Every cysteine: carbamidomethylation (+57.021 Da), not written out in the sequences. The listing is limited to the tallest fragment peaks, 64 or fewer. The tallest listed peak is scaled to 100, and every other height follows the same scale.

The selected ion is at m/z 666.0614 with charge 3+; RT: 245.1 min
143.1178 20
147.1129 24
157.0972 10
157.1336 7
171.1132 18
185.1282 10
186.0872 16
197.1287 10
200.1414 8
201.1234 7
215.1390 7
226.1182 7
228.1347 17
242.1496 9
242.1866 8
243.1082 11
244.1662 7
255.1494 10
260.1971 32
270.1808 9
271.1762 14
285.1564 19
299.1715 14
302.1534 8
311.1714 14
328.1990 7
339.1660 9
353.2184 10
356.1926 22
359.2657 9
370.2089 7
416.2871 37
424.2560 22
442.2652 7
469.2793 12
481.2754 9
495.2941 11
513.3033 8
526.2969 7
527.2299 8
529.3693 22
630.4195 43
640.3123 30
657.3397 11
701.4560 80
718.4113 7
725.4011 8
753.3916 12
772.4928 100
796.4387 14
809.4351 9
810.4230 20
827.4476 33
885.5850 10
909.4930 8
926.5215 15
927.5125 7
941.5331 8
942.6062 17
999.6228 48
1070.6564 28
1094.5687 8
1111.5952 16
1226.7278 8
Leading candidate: LGNALGMIGVAGGLAATLGVLK, probability 0.99
Formula: C89H158N24O25S; Theoretical neutral mass: 1995.1551 Da; Explained intensity: 81%; Cleavages seen: 19 of 21; Protein's organism: Homo sapiens
Interpreted peaks:
143.1178 20 a2
147.1129 24 y1
157.0972 10 int(GV)
157.1336 7 int(AL-CO)
171.1132 18 b2
185.1282 10 int(AL)
186.0872 16 int(NA)
197.1287 10 int(TL-H2O)
200.1414 8 unknown
201.1234 7 unknown
215.1390 7 int(TL)
226.1182 7 unknown
228.1347 17 int(GVA)
242.1496 9 int(ALG)
242.1866 8 y2-H2O
243.1082 11 int(GNA)
244.1662 7 unknown
255.1494 10 unknown
260.1971 32 y2
270.1808 9 int(IGV)
271.1762 14 unknown
285.1564 19 b3
299.1715 14 int(NAL)
302.1534 8 int(LGM)
311.1714 14 unknown
328.1990 7 a4
339.1660 9 b4-NH3
353.2184 10 unknown
356.1926 22 b4
359.2657 9 y3
370.2089 7 unknown
416.2871 37 y4
424.2560 22 unknown
442.2652 7 unknown
469.2793 12 b5
481.2754 9 unknown
495.2941 11 unknown
513.3033 8 unknown
526.2969 7 b6
527.2299 8 unknown
529.3693 22 y5
630.4195 43 y6
640.3123 30 b7-NH3
657.3397 11 b7
701.4560 80 y7
718.4113 7 unknown
725.4011 8 unknown
753.3916 12 b8-NH3
772.4928 100 y8
796.4387 14 unknown
809.4351 9 b9-H2O
810.4230 20 b9-NH3
827.4476 33 b9
885.5850 10 y9
909.4930 8 b10-NH3
926.5215 15 b10
927.5125 7 unknown
941.5331 8 unknown
942.6062 17 y10
999.6228 48 y11
1070.6564 28 y12
1094.5687 8 b13-NH3
1111.5952 16 b13
1226.7278 8 unknown

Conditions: Species sampled: Homo sapiens. For digestion, trypsin was used. Fragmentation was done with HCD.